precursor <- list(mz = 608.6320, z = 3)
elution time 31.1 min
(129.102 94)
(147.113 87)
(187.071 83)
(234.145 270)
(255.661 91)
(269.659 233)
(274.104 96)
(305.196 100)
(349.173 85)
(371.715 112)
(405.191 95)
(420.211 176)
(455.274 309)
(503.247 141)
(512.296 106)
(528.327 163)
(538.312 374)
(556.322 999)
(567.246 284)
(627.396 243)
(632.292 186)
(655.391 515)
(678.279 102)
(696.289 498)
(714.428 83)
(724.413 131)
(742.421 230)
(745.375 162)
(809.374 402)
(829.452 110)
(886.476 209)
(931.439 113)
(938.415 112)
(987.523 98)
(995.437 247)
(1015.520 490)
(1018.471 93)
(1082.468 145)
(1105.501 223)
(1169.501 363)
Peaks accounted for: 147.11 (y(1) +K) | 234.15 (y(2) +S) | 349.17 (y(3) +D) | 420.21 (y(4) +A) | 567.25 (y(5) +M[Oxidation]) | 696.29 (y(6) +E) | 809.37 (y(7) +L) | 405.19 (y(7)^2+) | 938.42 (y(8) +E) | 995.44 (y(9) +G) | 1082.47 (y(10) +S) | 1169.50 (y(11) +S) | 455.27 (b(4)) | 556.32 (b(5) +T) | 655.39 (b(6) +V) | 742.42 (b(7) +S) | 371.72 (b(7)^2+) | 829.45 (b(8) +S) | 886.48 (b(9) +G) | 1015.52 (b(10) +E) | 129.10 (y(1)-H2O) | 503.25 (y(5)-CH4SO) | 632.29 (y(6)-CH4SO) | 678.28 (y(6)-H2O) | 745.38 (y(7)-CH4SO) | 931.44 (y(9)-CH4SO) | 1018.47 (y(10)-CH4SO) | 1105.50 (y(11)-CH4SO) | 538.31 (b(5)-H2O) | 269.66 (b(5)-H2O^2+) | 724.41 (b(7)-H2O) | 528.33 (a(5)) | 627.40 (a(6)) | 714.43 (a(7)) | 987.52 (a(10)) | 187.07 (int. GE) | 274.10 (int. SGE)
Best hit: RLGQTVSSGELEM[Oxidation]ADSK
Posterior probability: 99%
Modified residues: oxidation on M13; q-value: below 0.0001; Neutral mass: 1822.874 Da

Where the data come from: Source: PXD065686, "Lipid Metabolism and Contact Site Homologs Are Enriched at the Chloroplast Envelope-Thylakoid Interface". The specimen is from Lathyrus oleraceus. Sample details: material: chloroplast membrane fraction; extract: sucrose gradient membrane fraction, in-gel tryptic digest. The protein sample was treated with trypsin for digestion. The experiment used Orbitrap Eclipse as its mass spectrometer.